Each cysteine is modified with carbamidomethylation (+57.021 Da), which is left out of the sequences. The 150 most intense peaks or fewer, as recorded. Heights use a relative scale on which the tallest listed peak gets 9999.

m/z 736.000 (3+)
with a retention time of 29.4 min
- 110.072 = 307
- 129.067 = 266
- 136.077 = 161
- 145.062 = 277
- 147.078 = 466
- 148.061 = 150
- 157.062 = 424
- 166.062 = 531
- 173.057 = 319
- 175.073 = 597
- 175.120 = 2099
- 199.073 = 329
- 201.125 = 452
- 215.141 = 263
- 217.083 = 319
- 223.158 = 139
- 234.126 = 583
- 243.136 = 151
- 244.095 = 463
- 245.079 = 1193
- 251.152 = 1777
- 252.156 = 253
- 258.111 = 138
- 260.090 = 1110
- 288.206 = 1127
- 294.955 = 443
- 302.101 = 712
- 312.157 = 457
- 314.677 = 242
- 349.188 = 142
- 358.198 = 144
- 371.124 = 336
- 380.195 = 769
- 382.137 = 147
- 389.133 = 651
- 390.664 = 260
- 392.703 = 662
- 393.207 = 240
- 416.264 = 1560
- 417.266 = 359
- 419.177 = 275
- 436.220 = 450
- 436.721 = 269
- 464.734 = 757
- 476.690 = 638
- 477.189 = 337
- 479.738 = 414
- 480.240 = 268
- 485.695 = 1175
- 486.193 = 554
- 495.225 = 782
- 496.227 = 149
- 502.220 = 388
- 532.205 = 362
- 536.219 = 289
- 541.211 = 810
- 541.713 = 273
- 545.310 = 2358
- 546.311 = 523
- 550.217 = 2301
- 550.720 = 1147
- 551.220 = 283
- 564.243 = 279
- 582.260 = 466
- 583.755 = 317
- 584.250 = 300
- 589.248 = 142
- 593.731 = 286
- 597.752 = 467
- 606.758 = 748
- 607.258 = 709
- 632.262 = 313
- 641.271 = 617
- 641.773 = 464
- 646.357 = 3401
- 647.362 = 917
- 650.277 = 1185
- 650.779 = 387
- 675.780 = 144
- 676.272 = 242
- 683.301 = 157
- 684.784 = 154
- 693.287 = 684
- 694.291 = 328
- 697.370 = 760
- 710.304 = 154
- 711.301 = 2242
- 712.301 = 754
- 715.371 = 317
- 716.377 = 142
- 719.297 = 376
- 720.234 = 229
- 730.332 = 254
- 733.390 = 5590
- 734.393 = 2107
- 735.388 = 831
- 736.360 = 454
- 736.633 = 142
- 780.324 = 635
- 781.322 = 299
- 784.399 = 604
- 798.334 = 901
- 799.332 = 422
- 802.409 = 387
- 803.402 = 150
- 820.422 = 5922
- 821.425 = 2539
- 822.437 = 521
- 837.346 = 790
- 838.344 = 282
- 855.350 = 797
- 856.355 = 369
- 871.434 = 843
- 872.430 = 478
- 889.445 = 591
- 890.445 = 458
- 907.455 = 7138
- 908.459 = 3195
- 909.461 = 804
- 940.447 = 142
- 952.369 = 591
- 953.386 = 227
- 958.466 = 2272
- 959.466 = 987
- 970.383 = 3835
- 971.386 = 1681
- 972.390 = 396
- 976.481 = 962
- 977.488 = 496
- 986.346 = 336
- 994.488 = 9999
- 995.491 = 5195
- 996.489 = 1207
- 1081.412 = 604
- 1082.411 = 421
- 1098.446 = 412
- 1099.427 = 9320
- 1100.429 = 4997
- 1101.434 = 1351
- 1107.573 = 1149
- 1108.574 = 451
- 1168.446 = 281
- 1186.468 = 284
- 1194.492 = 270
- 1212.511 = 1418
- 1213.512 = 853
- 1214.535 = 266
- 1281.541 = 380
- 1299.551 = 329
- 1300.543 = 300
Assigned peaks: y1 = 175.120, y2 = 288.206, y3 = 416.264, y4 = 545.310, y5 = 646.357, y6 = 733.390, y7 = 820.422, y8 = 907.455, y9 = 994.488, y10 = 1107.573, b2 = 251.152, b3 = 380.195, b4 = 495.225, b5 = 582.260, b6 = 711.301, b7 = 798.334, b8 = 855.350, b9 = 970.383, b9++ = 485.695, b10 = 1099.427, b10++ = 550.217, b11 = 1212.511, b11++ = 606.758, b12 = 1299.551, b12++ = 650.277, y5-H2O++ = 314.677, y6-H2O++ = 358.198, y7-H2O = 802.409, y7-NH3 = 803.402, y8-H2O = 889.445, y9-H2O = 976.481, b5-H2O = 564.243, b6-H2O = 693.287, b7-H2O = 780.324, b7-H2O++ = 390.664, b8-H2O = 837.346, b8-H2O++ = 419.177, b9-H2O = 952.369, b9-H2O++ = 476.690, b10-H2O = 1081.412, b10-H2O++ = 541.211, b11-H2O = 1194.492, b11-H2O++ = 597.752, b12-H2O = 1281.541, b12-H2O++ = 641.271, b13-H2O++ = 684.784, a2 = 223.158, a6 = 683.301, precursor-NH3+++ = 730.332, internal-SG = 145.062, internal-SS-CO = 147.078, internal-SS-H2O = 157.062, internal-GD = 173.057, internal-SS = 175.073, internal-SE-H2O = 199.073, internal-LS = 201.125, internal-EL-CO = 215.141, internal-SE = 217.083, internal-EL = 243.136, internal-Q(deam)D = 245.079, internal-EQ = 258.111, internal-SGD = 260.090, internal-GDE = 302.101, internal-HQ(deam)D = 382.137, internal-ESGD = 389.133, immonium H = 110.072, b2 M+1 = 252.156, y3 M+1 = 417.266, b9-H2O++ M+1 = 477.189, b9++ M+1 = 486.193, b4 M+1 = 496.227, b10-H2O++ M+1 = 541.713, y4 M+1 = 546.311, b10++ M+1 = 550.720, b10++ M+2 = 551.220, b11++ M+1 = 607.258, b12-H2O++ M+1 = 641.773, y5 M+1 = 647.362, b12++ M+1 = 650.779, b6-H2O M+1 = 694.291, b6 M+1 = 712.301, y6 M+1 = 734.393, b7-H2O M+1 = 781.322, b7 M+1 = 799.332, y7 M+1 = 821.425, b8-H2O M+1 = 838.344, b8 M+1 = 856.355, y8-H2O M+1 = 890.445, y8 M+1 = 908.459, y8 M+2 = 909.461, b9 M+1 = 971.386, b9 M+2 = 972.390, y9-H2O M+1 = 977.488, y9 M+1 = 995.491, y9 M+2 = 996.489, b10-H2O M+1 = 1082.411, b10 M+1 = 1100.429, b10 M+2 = 1101.434, y10 M+1 = 1108.574, b11 M+1 = 1213.512, b12 M+1 = 1300.543
Best hit: IHQ(deam)DSESGDELSSSSTEQIR
Assignment confidence: very high, 99%
Calculated monoisotopic mass: 2204.9669 Da; Intensity explained: 86%; Backbone bonds with an ion: 18 of 19; Source protein: Rho GTPase-activating protein 12 (ARHGAP12, Q8IWW6); Measured neutral mass: 2204.978 Da

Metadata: The sample was prepared from Homo sapiens. Digestion was done with trypsin. Fragmentation was carried out by HCD.